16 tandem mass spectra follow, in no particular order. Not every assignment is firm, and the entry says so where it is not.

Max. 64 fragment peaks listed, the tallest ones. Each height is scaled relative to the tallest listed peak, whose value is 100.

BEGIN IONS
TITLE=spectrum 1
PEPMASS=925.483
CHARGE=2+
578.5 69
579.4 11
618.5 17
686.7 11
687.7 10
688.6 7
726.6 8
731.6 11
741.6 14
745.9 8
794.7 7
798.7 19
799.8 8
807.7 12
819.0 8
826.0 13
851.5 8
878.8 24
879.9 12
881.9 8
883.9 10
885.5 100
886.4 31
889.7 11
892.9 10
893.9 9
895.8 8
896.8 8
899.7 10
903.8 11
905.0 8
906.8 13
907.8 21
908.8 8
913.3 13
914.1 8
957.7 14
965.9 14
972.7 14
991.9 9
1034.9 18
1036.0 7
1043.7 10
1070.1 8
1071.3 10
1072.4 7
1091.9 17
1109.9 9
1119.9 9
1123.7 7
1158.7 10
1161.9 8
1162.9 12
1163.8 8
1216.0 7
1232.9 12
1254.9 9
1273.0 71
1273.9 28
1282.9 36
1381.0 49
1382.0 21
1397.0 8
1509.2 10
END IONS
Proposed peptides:
  DPALVVVLASSGYPGNYK	90%
Mods: none
Molecular formula: C85H132N20O26
Backbone bonds with an ion: 6 of 17
Observed mass: 1848.951 Da
Order not fixed by the main ion series: D1-L8, P14-K18
Assignments: 578.5: y5 | 579.4: y5 iso1 | 741.6: y6 | 798.7: y7 | 799.8: y7 iso1 | 807.7: b8 | 878.8: b9 | 879.9: b9 iso1 | 885.5: y8 | 886.4: y8 iso1 | 965.9: b10 | 972.7: y9 | 1034.9: b11-H2O | 1036.0: b11-H2O iso1 | 1043.7: y10 | 1091.9: b12-H2O | 1109.9: b12 | 1254.9: b13-H2O | 1273.0: b13 | 1273.9: b13 iso1

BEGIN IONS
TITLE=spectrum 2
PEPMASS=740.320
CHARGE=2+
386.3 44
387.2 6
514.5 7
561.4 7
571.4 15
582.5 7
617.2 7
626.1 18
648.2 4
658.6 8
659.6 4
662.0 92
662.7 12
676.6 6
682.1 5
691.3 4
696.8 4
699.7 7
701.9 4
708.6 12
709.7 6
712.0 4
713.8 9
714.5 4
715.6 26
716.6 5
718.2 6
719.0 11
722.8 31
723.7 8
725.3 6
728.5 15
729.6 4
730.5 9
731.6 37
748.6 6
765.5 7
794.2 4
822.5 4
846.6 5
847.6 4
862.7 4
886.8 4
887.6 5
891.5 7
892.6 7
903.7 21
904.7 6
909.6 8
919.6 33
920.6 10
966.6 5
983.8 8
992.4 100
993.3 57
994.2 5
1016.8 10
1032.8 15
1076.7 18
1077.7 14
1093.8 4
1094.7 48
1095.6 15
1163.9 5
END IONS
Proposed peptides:
  DNSMLGM(ox)GSGQPNR	80%
  DNSM(ox)LGMGSGQPNR	15%
Observed mass: 1478.625 Da
Assignments (best match): 386.3: y3 | 387.2: y3 iso1 | 514.5: y4 | 561.4: b5 | 571.4: y5 | 582.5: y11²⁺ | 626.1: y12²⁺ | 658.6: y6 | 659.6: y6 iso1 | 715.6: y7 | 716.6: y7 iso1 | 731.6: precursor-H2O²⁺ | 748.6: b7-NH3 | 765.5: b7 | 822.5: b8 | 862.7: y8 | 891.5: b9-H2O | 909.6: b9 | 919.6: y9 | 920.6: y9 iso1 | 966.6: b10 | 1032.8: y10 | 1076.7: b11-H2O | 1077.7: b11-H2O iso1 | 1094.7: b11 | 1095.6: b11 iso1

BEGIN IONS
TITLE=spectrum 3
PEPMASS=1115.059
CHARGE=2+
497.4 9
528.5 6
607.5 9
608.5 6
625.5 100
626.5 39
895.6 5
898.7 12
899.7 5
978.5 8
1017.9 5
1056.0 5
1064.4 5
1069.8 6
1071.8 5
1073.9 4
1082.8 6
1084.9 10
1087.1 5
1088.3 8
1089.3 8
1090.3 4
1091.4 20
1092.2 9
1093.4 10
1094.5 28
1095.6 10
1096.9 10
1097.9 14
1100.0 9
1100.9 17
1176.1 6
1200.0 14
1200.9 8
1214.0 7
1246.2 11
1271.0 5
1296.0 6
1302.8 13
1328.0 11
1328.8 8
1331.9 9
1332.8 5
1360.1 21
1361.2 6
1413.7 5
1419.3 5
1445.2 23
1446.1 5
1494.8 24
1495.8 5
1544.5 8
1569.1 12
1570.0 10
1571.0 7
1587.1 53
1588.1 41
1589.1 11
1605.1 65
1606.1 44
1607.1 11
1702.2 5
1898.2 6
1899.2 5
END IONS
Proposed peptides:
  VLVESSTGEDWQSSVPPVQGK	90%
Mods: none
Molecular formula: C97H153N25O35
Backbone bonds with an ion: 5 of 20
Observed mass: 2228.103 Da
Order not fixed by the main ion series: V1-E9, W11-Q12, S13-V15, P16-V18, Q19-K21
Assignments: 625.5: y6 | 626.5: y6 iso1 | 898.7: y9 | 899.7: y9 iso1 | 1017.9: b10 | 1328.0: y12 | 1328.8: y12 iso1 | 1331.9: b12 | 1332.8: b12 iso1 | 1587.1: b15-H2O | 1588.1: b15-H2O iso1 | 1605.1: b15 | 1606.1: b15 iso1 | 1898.2: b18 | 1899.2: b18 iso1

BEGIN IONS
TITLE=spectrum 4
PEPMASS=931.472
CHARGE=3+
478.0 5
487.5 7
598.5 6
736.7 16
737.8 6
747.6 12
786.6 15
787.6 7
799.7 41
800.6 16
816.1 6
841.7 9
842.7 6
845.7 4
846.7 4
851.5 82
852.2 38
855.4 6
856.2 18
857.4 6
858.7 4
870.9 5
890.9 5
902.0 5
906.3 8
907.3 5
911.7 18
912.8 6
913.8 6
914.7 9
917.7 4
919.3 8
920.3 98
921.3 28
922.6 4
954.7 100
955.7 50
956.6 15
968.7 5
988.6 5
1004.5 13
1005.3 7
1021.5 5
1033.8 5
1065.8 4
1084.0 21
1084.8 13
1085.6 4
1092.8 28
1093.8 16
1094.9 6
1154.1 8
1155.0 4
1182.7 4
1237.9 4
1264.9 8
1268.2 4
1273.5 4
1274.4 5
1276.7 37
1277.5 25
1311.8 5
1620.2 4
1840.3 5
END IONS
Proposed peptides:
  IQPPTNKDVVPYEDLEPAPSDPAATK	90%
Mods: none
Molecular formula: C124H194N30O43
Backbone bonds with an ion: 8 of 25
Observed mass: 2791.394 Da
Order not fixed by the main ion series: I1-V10, P11-E13, D14-E16, P19-D21, P22-A23, T25-K26
Assignments: 478.0: y10²⁺ | 487.5: y5 | 786.6: y8 | 787.6: y8 iso1 | 846.7: b15-H2O²⁺ | 920.3: b16²⁺ | 954.7: y10 | 955.7: y10 iso1 | 968.7: b17²⁺ | 1004.5: b18²⁺ | 1092.8: b10 | 1093.8: b10 iso1 | 1237.9: b23²⁺ | 1273.5: b24²⁺ | 1311.8: y13

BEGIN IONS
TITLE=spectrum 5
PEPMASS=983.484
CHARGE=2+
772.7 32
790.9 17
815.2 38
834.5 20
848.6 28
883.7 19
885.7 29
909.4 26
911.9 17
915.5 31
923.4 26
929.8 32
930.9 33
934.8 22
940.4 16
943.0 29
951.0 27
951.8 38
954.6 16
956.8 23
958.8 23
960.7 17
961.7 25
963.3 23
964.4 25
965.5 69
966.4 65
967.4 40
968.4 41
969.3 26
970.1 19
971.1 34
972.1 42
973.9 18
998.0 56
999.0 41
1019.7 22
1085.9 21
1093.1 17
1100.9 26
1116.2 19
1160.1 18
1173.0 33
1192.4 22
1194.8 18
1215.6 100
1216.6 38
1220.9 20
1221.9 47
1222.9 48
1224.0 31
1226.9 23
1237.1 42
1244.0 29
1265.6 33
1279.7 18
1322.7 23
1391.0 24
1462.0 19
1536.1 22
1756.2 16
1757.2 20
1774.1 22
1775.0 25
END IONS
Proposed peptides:
  EEM(ox)VAM(ox)ASSLIELVQAGR	99%
Mods: oxidation on M3 and oxidation on M6
Molecular formula: C81H140N22O30S2
Backbone bonds with an ion: 9 of 17
Observed mass: 1964.953 Da
Order not fixed by the main ion series: E1-V4, E12-V14, Q15-R18
Assignments: 772.7: y7 | 885.7: y8 | 968.4: b9 | 969.3: b9 iso1 | 1085.9: y10 | 1173.0: y11 | 1194.8: b11 | 1226.9: y12-NH3 | 1244.0: y12 | 1391.0: y13 | 1462.0: y14 | 1536.1: b14 | 1774.1: b17-H2O

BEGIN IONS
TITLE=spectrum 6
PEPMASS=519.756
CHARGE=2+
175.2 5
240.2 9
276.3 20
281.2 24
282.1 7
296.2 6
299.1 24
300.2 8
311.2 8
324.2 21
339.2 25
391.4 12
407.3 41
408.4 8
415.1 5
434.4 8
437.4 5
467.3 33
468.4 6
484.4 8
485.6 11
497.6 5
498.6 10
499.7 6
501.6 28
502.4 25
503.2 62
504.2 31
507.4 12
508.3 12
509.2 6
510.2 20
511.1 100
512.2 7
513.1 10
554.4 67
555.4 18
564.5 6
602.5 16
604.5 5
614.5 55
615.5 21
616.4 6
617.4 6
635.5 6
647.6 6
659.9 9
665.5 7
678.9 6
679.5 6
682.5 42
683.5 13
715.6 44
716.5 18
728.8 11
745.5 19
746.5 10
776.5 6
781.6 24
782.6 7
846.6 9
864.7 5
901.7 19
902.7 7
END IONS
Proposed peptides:
  EQVQFMTR	99%
Mods: none
Molecular formula: C44H71N13O14S
Backbone bonds with an ion: 6 of 7
Observed mass: 1037.497 Da
Order not fixed by the main ion series: E1-Q2
Assignments: 175.2: y1 | 240.2: b2-H2O | 276.3: y2 | 339.2: b3-H2O | 391.4: y6²⁺ | 407.3: y3 | 408.4: y3 iso1 | 467.3: b4-H2O | 511.1: precursor-H2O²⁺ | 554.4: y4 | 555.4: y4 iso1 | 614.5: b5-H2O | 615.5: b5-H2O iso1 | 682.5: y5 | 683.5: y5 iso1 | 745.5: b6-H2O | 746.5: b6-H2O iso1 | 781.6: y6 | 782.6: y6 iso1 | 846.6: b7-H2O

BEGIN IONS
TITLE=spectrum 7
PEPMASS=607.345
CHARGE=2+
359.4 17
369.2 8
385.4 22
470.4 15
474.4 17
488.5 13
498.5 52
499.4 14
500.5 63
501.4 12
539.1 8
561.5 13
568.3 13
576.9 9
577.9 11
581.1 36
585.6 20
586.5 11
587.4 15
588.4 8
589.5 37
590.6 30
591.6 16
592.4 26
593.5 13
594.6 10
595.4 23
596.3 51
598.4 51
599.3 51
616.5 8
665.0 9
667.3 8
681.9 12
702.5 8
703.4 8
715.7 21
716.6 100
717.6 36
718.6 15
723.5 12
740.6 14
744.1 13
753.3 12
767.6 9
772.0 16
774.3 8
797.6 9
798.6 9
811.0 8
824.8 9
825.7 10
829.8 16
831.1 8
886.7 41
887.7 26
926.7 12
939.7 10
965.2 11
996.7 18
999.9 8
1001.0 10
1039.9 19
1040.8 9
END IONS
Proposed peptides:
  DVIGILEDAIR	99%
Mods: none
Molecular formula: C53H92N14O18
Backbone bonds with an ion: 7 of 10
Observed mass: 1212.675 Da
Order not fixed by the main ion series: D1-V2, L6-E7, I10-R11
Assignments: 359.4: y3 | 385.4: b4 | 474.4: y4 | 498.5: b5 | 499.4: b5 iso1 | 500.5: y9²⁺ | 598.4: precursor-H2O²⁺ | 599.3: precursor-NH3²⁺ | 716.6: y6 | 717.6: y6 iso1 | 740.6: b7 | 829.8: y7 | 886.7: y8 | 887.7: y8 iso1 | 926.7: b9 | 999.9: y9

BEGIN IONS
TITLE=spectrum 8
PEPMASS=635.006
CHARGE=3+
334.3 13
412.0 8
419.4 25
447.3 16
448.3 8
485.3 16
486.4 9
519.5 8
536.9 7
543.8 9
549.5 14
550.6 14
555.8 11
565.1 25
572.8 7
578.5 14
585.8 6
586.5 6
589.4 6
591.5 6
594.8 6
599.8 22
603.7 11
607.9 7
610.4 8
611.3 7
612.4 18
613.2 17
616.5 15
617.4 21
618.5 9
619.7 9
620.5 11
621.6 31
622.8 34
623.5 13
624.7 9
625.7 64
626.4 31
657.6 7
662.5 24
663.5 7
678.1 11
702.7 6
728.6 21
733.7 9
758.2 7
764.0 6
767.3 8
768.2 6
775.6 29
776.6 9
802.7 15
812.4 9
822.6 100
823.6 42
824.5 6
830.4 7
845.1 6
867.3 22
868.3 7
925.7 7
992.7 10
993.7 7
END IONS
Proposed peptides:
  VAEAEDKTAGGVLLTDSVK	99%
Mods: none
Molecular formula: C81H139N21O31
Backbone bonds with an ion: 8 of 18
Observed mass: 1901.996 Da
Order not fixed by the main ion series: V1-A2, D6-V12, D16-K19
Assignments: 549.5: y5 | 565.1: b12²⁺ | 621.6: b13²⁺ | 662.5: y6 | 663.5: y6 iso1 | 678.1: b14²⁺ | 702.7: y14²⁺ | 728.6: b15²⁺ | 767.3: y15²⁺ | 775.6: y7 | 776.6: y7 iso1 | 802.7: y16²⁺ | 867.3: y17²⁺

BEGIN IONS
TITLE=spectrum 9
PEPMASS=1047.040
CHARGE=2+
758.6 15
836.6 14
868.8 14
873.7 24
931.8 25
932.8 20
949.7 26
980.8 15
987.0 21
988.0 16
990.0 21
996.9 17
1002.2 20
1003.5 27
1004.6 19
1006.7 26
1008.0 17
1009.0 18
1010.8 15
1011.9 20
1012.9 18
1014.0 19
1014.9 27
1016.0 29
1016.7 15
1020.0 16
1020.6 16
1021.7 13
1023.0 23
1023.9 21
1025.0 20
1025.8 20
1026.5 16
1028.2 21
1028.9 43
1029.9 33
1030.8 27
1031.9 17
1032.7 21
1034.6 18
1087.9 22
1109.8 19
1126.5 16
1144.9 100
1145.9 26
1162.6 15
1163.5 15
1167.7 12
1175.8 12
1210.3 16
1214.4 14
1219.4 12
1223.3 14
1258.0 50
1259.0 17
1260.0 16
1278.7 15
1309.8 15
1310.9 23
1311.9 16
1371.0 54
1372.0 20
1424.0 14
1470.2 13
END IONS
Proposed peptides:
  FSM(ox)NGAVLIGTLDGANVEIR	90%
Mods: oxidation on M3
Molecular formula: C90H149N25O30S
Backbone bonds with an ion: 7 of 19
Observed mass: 2092.065 Da
Order not fixed by the main ion series: F1-A6, T11-L12, G14-R20
Assignments: 758.6: y7 | 836.6: b8 | 873.7: y8 | 931.8: b9-H2O | 949.7: b9 | 1006.7: b10 | 1087.9: y10 | 1144.9: y11 | 1145.9: y11 iso1 | 1258.0: y12 | 1259.0: y12 iso1 | 1371.0: y13 | 1372.0: y13 iso1 | 1470.2: y14

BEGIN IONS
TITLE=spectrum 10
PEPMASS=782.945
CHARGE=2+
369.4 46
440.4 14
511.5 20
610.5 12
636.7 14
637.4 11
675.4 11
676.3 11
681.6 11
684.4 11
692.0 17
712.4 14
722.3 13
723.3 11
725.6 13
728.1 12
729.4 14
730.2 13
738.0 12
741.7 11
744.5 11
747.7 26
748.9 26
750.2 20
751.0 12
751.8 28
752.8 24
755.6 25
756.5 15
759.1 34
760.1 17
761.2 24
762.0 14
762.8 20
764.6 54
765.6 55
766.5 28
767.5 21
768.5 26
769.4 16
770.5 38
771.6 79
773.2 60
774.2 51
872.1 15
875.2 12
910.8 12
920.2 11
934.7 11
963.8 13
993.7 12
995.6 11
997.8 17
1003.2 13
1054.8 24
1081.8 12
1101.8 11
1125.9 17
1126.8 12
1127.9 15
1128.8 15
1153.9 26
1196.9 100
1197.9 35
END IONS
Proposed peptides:
  AIAGVGVSSAAAVAAPPR	99%
Mods: none
Molecular formula: C68H117N21O21
Backbone bonds with an ion: 9 of 17
Observed mass: 1563.875 Da
Order not fixed by the main ion series: I2-V5, G6-V7, S9-A11, P16-R18
Assignments: 369.4: y3 | 440.4: y4 | 511.5: y5 | 610.5: y6 | 681.6: y7 | 747.7: y17²⁺ | 910.8: y10 | 997.8: y11 | 1054.8: b13 | 1125.9: b14 | 1126.8: b14 iso1 | 1153.9: y13 | 1196.9: b15 | 1197.9: b15 iso1

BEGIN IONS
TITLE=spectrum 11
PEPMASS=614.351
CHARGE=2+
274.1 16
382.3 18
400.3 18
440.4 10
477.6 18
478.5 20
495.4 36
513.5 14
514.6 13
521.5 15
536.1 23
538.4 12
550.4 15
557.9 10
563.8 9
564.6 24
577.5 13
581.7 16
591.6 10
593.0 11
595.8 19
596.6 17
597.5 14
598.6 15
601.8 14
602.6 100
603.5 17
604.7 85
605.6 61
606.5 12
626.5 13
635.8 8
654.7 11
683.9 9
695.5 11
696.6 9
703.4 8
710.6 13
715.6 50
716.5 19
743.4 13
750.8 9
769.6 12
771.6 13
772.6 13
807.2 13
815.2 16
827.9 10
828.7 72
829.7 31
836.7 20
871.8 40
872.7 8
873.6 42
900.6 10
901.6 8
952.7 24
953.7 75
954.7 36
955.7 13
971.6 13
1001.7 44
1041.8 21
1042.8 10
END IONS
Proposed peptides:
  SVGGVLLPETQK	90%
Mods: none
Molecular formula: C54H94N14O18
Backbone bonds with an ion: 5 of 11
Observed mass: 1226.687 Da
Order not fixed by the main ion series: S1-V2, G3-V5, P8-T10, Q11-K12
Assignments: 382.3: b5-H2O | 400.3: b5 | 495.4: b6-H2O | 513.5: b6 | 521.5: y10²⁺ | 602.6: y5 | 603.5: y5 iso1 | 626.5: b7 | 715.6: y6 | 716.5: y6 iso1 | 828.7: y7 | 829.7: y7 iso1 | 953.7: b10 | 954.7: b10 iso1 | 1041.8: y10 | 1042.8: y10 iso1

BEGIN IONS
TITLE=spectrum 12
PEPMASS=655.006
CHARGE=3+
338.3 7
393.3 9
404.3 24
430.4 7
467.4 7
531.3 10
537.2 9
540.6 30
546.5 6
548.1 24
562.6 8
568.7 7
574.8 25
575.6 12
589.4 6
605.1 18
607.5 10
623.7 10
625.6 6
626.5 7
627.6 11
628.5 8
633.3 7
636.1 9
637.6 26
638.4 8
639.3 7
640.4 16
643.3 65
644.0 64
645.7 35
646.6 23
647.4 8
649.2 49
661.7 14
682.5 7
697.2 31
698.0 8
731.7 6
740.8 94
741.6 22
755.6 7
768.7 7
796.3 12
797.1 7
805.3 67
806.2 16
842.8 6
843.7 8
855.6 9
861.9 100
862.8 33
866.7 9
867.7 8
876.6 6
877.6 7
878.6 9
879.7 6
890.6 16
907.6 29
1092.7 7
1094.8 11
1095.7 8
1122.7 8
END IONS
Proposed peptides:
  QLLESALESHSQLQHSR	99%
Mods: none
Molecular formula: C82H135N27O29
Backbone bonds with an ion: 9 of 16
Observed mass: 1961.996 Da
Order not fixed by the main ion series: Q1-L2, S9-H10, S11-Q12, L13-R17
Assignments: 537.2: y14³⁺ | 540.6: y9²⁺ | 574.8: y15³⁺ | 605.1: y10²⁺ | 640.4: y5 | 649.2: precursor-H2O³⁺ | 661.7: y11²⁺ | 697.2: y12²⁺ | 740.8: y13²⁺ | 755.6: b7 | 805.3: y14²⁺ | 855.6: y7 | 861.9: y15²⁺

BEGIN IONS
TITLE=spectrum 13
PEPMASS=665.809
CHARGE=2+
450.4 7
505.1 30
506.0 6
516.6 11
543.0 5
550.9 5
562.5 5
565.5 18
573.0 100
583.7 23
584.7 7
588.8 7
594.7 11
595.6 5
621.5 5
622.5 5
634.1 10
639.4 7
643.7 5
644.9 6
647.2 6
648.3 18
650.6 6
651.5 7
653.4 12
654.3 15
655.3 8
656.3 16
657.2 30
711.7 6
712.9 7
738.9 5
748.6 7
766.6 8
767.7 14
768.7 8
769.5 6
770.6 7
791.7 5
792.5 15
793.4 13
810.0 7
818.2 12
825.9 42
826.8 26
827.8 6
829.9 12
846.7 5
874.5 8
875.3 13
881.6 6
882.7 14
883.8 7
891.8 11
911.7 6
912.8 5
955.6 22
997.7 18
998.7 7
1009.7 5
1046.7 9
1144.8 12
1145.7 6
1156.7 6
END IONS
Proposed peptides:
  SVFGM(ox)EVDQFR	99%
Mods: oxidation on M5
Molecular formula: C58H87N15O19S
Backbone bonds with an ion: 6 of 10
Observed mass: 1329.603 Da
Order not fixed by the main ion series: S1-V2, G4-V7
Assignments: 450.4: y3 | 565.5: y4 | 573.0: y9²⁺ | 657.2: precursor-H2O²⁺ | 748.6: b7-H2O | 766.6: b7 | 881.6: b8 | 997.7: y8 | 998.7: y8 iso1 | 1009.7: b9 | 1144.8: y9 | 1145.7: y9 iso1 | 1156.7: b10

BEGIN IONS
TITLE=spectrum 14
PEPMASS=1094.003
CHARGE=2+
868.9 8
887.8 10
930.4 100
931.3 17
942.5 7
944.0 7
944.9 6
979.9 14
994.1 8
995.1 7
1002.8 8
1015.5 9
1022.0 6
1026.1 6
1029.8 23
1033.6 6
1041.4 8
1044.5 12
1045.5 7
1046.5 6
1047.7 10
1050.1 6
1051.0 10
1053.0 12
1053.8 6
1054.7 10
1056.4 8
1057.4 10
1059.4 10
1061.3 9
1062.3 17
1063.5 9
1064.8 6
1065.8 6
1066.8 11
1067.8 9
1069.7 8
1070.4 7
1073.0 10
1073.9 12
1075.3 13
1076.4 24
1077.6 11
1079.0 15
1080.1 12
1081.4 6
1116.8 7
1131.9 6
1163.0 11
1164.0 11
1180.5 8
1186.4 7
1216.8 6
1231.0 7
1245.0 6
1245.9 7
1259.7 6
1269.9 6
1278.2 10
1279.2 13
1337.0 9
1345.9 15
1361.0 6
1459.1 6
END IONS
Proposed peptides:
  TGPSQEEIDNSSFSMVFVGR	90%
Mods: none
Molecular formula: C93H143N25O34S
Backbone bonds with an ion: 1 of 19
Observed mass: 2185.991 Da
Order not fixed by the main ion series: T1-S12, F13-R20
Assignments: 942.5: y8

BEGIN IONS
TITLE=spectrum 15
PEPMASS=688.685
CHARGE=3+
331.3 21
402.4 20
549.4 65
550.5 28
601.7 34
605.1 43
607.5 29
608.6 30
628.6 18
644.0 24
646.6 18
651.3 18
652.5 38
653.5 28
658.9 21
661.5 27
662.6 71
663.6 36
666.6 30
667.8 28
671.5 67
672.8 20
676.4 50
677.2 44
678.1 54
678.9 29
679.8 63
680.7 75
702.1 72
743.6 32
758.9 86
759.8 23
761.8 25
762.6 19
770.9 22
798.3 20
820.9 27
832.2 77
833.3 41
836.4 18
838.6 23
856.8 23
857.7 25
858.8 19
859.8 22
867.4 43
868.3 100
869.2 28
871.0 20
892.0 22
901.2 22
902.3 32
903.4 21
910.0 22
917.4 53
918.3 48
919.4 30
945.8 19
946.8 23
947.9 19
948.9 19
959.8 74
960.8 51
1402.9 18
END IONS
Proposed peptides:
  VSIDNGGEIMTDAVLFAVGR	90%
Mods: none
Molecular formula: C89H146N24O30S
Backbone bonds with an ion: 7 of 19
Observed mass: 2063.033 Da
Order not fixed by the main ion series: V1-A13
Assignments: 331.3: y3 | 402.4: y4 | 549.4: y5 | 550.5: y5 iso1 | 652.5: b13²⁺ | 662.6: y6 | 663.6: y6 iso1 | 702.1: b14²⁺ | 743.6: y7-H2O | 761.8: y7 | 832.2: b16²⁺ | 867.4: b17²⁺ or b9-H2O | 917.4: b18²⁺ | 945.8: b19²⁺

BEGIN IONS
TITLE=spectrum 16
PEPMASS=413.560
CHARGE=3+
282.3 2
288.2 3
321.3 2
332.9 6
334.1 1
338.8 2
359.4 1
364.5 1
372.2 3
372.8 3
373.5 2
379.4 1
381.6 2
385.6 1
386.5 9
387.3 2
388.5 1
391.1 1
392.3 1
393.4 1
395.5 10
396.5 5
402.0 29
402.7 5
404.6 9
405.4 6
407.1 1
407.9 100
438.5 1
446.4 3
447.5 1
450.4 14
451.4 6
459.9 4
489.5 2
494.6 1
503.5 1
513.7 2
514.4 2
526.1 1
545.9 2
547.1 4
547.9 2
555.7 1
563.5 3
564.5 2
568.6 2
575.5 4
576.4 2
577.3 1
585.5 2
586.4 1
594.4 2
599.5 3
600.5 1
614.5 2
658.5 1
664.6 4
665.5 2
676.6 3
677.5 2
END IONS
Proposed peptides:
  KFAVETIESSK	99%
Mods: none
Molecular formula: C55H91N13O19
Backbone bonds with an ion: 5 of 10
Observed mass: 1237.658 Da
Order not fixed by the main ion series: K1-V4, S9-K11
Assignments: 282.3: y5²⁺ | 321.3: y3 | 332.9: y6²⁺ | 386.5: b7-H2O²⁺ | 395.5: b7²⁺ | 407.9: precursor-H2O³⁺ | 446.4: b4 | 447.5: b4 iso1 | 450.4: y4 | 451.4: y4 iso1 | 459.9: b8²⁺ | 563.5: y5 | 575.5: b5 | 576.4: b5 iso1 | 664.6: y6 | 665.5: y6 iso1 | 676.6: b6 | 677.5: b6 iso1

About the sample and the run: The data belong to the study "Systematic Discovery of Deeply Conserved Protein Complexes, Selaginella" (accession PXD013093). Taxon: Selaginella moellendorffii. Native extract in Tris/NaCl/NP40 buffer; SEC or triple-column ion exchange (PolyWax, PolyWax, PolyCAT) HPLC fractionation; SP3 or ultrafiltration buffer exchange, reduction/alkylation, trypsin digest, C18 desalting; 75 min data-dependent LC-MS/MS on Orbitrap Fusion/Lumos. Proteins were digested with trypsin. Spectra from Orbitrap Fusion Lumos. Fragments were measured at unit resolution, so match them within 0.5 m/z.